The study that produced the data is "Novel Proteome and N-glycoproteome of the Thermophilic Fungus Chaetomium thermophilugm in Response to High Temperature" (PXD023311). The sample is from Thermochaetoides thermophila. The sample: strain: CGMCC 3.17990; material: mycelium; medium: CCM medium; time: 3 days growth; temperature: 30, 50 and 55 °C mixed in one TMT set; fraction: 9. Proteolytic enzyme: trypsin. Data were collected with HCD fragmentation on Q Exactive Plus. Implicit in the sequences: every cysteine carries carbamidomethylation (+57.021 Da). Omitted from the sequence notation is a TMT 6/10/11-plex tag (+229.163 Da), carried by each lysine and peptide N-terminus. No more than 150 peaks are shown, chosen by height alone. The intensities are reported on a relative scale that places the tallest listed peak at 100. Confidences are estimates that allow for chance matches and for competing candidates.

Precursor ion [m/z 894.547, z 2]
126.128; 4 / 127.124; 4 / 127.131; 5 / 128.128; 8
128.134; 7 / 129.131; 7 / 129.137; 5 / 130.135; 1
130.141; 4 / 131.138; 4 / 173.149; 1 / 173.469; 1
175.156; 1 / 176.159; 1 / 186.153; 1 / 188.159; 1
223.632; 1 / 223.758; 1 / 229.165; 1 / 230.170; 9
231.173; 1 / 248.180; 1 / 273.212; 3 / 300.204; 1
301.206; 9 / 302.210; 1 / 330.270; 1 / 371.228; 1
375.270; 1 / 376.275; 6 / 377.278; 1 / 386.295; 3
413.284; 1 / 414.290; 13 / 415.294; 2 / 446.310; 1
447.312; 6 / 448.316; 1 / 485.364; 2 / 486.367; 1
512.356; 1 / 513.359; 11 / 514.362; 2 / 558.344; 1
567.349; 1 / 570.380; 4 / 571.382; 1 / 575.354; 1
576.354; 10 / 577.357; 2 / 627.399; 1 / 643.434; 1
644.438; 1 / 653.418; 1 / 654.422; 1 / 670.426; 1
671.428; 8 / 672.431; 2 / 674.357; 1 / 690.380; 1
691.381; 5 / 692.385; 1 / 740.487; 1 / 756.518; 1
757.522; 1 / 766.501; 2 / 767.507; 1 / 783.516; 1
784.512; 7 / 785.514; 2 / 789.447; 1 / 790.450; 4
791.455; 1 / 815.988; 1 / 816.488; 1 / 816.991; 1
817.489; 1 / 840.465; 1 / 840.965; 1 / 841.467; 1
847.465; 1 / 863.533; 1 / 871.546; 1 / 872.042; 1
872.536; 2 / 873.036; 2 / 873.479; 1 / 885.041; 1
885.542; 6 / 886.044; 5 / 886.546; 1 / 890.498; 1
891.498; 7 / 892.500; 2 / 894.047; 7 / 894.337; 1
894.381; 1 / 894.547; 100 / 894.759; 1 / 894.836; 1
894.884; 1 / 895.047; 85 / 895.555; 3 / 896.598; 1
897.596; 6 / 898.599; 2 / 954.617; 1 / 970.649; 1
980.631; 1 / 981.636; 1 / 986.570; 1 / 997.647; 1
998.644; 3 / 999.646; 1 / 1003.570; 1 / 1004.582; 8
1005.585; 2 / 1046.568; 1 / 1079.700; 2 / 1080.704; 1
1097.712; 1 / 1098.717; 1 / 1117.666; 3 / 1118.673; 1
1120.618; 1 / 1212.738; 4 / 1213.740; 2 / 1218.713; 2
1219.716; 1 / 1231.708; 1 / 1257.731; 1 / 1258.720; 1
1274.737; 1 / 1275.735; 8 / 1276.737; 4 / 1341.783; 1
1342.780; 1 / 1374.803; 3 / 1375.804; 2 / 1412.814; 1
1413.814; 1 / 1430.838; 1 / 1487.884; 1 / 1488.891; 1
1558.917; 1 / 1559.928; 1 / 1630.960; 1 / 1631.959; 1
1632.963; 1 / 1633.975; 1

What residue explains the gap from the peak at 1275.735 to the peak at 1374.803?
The match is valine (V): gap 99.068, residue mass 99.068.

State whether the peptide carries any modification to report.
No, none to report.

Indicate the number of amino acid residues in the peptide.
It contains 13 residues.

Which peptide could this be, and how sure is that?
1. ALVGTILTVDEAK (secure)

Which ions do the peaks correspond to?
tag reporter: 126.128
tag reporter: 127.124
tag reporter: 127.131
tag reporter: 128.128
tag reporter: 128.134
tag reporter: 129.131
tag reporter: 129.137
tag reporter: 130.135
tag reporter: 130.141
tag reporter: 131.138
intact tag: 230.170
intact tag isotope: 231.173
a1: 273.212
b1: 301.206
b1 isotope: 302.210
int LVGT: 371.228
y1: 376.275
y1 isotope: 377.278
a2: 386.295
b2: 414.290
b2 isotope: 415.294
y2: 447.312
y2 isotope: 448.316
a3: 485.364
a3 isotope: 486.367
b3: 513.359
b3 isotope: 514.362
y3-H2O: 558.344
b4: 570.380
b4 isotope: 571.382
y3: 576.354
y3 isotope: 577.357
a5: 643.434
a5 isotope: 644.438
b5-H2O: 653.418
b5-H2O isotope: 654.422
b5: 671.428
b5 isotope: 672.431
y4-NH3: 674.357
y4: 691.381
y4 isotope: 692.385
a6: 756.518
a6 isotope: 757.522
b6-H2O: 766.501
b6-H2O isotope: 767.507
b6: 784.512
b6 isotope: 785.514
y5: 790.450
y5 isotope: 791.455
y6-H2O: 873.479
p-H2O(2+): 885.542
p-H2O(2+) isotope: 886.044
p-H2O(2+) 2nd isotope: 886.546
y6: 891.498
y6 isotope: 892.500
p(2+): 894.547
b7: 897.596
b7 isotope: 898.599
a8: 970.649
b8-H2O: 980.631
b8-H2O isotope: 981.636
y7-H2O: 986.570
b8: 998.644
b8 isotope: 999.646
y7: 1004.582
y7 isotope: 1005.585
b9-H2O: 1079.700
b9-H2O isotope: 1080.704
b9: 1097.712
b9 isotope: 1098.717
y8: 1117.666
y8 isotope: 1118.673
b10: 1212.738
b10 isotope: 1213.740
y9: 1218.713
y9 isotope: 1219.716
y10-H2O: 1257.731
y10: 1275.735
y10 isotope: 1276.737
b11: 1341.783
b11 isotope: 1342.780
y11: 1374.803
y11 isotope: 1375.804
b12: 1412.814
b12 isotope: 1413.814
y12: 1487.884
y12 isotope: 1488.891

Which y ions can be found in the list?
y1, y2, y3, y4, y5, y6, y7, y8, y9, y10, y11 and y12.